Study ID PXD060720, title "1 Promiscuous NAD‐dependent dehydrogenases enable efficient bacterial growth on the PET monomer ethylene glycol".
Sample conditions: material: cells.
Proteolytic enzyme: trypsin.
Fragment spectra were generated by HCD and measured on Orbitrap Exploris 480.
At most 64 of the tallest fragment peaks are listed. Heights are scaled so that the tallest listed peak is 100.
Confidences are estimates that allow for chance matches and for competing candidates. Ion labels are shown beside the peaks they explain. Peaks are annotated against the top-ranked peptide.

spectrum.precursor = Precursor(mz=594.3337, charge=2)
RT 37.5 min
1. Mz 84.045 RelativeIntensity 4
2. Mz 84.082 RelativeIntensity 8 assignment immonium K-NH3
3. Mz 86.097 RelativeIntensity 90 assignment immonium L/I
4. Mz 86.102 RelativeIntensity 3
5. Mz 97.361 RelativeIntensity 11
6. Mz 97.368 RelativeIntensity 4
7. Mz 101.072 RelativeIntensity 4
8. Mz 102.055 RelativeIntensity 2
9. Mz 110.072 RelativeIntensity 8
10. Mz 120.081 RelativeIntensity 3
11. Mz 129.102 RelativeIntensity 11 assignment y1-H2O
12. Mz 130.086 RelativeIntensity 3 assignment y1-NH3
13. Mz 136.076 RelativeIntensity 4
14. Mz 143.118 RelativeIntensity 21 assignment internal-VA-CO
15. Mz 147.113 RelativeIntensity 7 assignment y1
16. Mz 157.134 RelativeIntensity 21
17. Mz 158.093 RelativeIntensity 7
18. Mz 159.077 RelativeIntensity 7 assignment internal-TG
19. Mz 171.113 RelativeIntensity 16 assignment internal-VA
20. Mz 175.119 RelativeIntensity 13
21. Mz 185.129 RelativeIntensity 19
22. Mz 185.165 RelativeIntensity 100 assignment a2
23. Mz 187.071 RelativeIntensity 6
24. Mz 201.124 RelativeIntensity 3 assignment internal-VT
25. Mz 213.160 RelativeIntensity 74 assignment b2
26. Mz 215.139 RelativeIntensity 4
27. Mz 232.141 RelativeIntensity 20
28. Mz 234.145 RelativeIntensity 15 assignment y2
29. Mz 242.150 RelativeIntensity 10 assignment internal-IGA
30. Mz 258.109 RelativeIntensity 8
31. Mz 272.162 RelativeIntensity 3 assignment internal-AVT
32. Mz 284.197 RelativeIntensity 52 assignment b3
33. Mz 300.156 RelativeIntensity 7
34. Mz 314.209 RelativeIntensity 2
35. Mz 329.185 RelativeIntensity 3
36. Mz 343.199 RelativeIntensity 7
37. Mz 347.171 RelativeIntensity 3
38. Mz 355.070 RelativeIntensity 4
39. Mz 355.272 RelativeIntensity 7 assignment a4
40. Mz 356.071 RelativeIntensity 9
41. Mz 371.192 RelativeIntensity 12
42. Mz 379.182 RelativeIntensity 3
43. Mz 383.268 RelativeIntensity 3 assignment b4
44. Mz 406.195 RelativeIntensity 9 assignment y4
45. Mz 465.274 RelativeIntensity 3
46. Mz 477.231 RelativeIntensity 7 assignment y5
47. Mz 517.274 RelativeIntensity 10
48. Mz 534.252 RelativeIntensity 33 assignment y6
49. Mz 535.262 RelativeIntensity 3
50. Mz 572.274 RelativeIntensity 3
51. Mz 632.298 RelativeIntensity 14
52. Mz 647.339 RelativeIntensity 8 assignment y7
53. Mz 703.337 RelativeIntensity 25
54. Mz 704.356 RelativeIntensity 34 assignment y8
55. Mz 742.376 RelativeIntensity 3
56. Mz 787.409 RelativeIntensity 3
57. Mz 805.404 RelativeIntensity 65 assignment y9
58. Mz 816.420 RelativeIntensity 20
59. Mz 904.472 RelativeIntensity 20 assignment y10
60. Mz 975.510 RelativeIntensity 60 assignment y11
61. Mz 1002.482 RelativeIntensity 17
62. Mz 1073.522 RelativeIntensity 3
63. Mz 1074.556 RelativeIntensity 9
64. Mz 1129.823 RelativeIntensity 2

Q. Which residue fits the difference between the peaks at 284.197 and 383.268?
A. Observed 99.071, residue mass 99.068, matched to valine (V).

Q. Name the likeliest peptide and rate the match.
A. LVAVTGIGAGDSK
Certainty: almost certain, 99%
Alternatives: none in contention